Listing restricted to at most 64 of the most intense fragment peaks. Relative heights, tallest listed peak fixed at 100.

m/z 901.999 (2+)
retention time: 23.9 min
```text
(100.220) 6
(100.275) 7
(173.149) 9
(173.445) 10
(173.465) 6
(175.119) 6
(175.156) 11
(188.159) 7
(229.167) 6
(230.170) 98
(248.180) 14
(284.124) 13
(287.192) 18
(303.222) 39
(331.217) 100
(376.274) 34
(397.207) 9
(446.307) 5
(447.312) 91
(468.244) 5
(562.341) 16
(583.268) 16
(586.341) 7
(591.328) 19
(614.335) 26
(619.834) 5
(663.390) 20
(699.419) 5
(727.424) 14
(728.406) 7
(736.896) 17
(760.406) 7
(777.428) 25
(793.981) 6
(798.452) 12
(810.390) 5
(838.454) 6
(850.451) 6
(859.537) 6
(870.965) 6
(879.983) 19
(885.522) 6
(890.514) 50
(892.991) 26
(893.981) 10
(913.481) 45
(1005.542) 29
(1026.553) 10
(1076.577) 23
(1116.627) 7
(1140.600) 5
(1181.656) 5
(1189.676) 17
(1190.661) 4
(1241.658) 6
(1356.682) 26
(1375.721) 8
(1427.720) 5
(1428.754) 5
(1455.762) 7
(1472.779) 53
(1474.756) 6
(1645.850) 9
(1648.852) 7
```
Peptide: [TMT6plex]-TPGELADLNTDAK[TMT6plex] (0.99)
PTMs: a TMT 6/10/11-plex tag on the N-terminus and a TMT 6/10/11-plex tag on K13; Calculated monoisotopic mass: 1801.9827 Da; Bond coverage: 11 of 12; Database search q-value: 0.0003; Precursor neutral mass: 1801.983 Da
Ion assignments: y1 = 376.274 | y2 = 447.312 | y3 = 562.341 | y4 = 663.390 | y5 = 777.428 | y6 = 890.514 | y7 = 1005.542 | y8 = 1076.577 | y9 = 1189.676 | y11 = 1375.721 | y12 = 1472.779 | y12^2 = 736.896 | b1 = 331.217 | b4 = 614.335 | b5 = 727.424 | b6 = 798.452 | b7 = 913.481 | b8 = 1026.553 | b9 = 1140.600 | b10 = 1241.658 | b11 = 1356.682 | b12 = 1427.720 | y5-NH3 = 760.406 | y12-NH3 = 1455.762 | a1 = 303.222 | a4 = 586.341 | a5 = 699.419 | parent-H2O^2 = 892.991 | internal PGE = 284.124 | internal PGEL = 397.207 | internal PGELA = 468.244 | internal PGELAD = 583.268 | intact tag = 230.170

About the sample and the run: Sample source (organism): Arabidopsis thaliana. Conditions of this sample: material: seedling. Enzyme: trypsin. Spectra were recorded on Q Exactive using HCD fragmentation.